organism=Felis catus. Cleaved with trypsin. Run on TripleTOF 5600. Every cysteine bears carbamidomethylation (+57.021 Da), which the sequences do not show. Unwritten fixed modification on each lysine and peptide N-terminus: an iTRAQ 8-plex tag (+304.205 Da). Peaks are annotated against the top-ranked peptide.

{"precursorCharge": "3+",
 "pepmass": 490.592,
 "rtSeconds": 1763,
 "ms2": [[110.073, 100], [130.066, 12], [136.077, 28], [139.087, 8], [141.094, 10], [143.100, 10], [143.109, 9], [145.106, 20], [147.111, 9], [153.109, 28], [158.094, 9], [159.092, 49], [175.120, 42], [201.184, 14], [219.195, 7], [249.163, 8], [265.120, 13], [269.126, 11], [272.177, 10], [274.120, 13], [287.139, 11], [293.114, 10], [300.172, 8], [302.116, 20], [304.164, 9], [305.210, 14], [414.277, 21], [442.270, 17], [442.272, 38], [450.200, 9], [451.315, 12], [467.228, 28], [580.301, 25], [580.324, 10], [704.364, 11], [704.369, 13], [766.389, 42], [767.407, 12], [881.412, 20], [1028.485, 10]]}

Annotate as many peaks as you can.
175.12 -> y1 | 304.16 -> y2 | 467.23 -> y3 | 580.30 -> y4 | 766.39 -> y5 | 881.41 -> y6 | 1028.49 -> y7 | 442.27 -> b1 | 704.37 -> b3 | 158.09 -> y1-17 | 287.14 -> y2-17 | 450.20 -> y3-17 | 414.28 -> a1 | 265.12 -> YE-28 internal | 272.18 -> WL-28 internal | 274.12 -> DW-28 internal | 293.11 -> YE internal | 300.17 -> WL internal | 302.12 -> DW internal | 110.07 -> imm H | 136.08 -> imm Y | 159.09 -> imm W

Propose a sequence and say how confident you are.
{"HFDWLYER": "90%"}

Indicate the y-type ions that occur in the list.
y1, y2, y3, y4, y5, y6 and y7.